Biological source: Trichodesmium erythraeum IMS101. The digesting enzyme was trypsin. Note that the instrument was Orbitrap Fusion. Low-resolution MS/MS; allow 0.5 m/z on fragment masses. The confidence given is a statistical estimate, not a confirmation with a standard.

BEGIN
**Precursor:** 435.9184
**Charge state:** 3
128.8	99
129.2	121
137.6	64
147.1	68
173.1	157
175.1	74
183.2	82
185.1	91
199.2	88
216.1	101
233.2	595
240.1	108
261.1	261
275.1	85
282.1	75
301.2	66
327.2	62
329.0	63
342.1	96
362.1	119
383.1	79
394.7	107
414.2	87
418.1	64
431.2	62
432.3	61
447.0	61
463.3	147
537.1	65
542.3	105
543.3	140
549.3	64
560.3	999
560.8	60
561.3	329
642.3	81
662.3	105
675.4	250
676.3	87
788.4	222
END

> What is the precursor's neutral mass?
1304.733 Da, calculated as (m/z − 1.00728) × 3.

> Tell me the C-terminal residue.
Lysine (K).

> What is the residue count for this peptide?
It contains 12 residues.

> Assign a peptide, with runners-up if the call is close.
GSLFLLDPTSKK [almost certain, 99%]

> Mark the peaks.
y1 (147.1), b3-H2O (240.1), y2 (275.1), y8+++ (301.2), y3 (362.1), y7++ (394.7), y4 (463.3), y5-H2O (542.3), y5-NH3 (543.3), y5 (560.3), y6 (675.4), y6 M+1 (676.3), y7 (788.4)

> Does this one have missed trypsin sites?
Uncut after K11; total 1.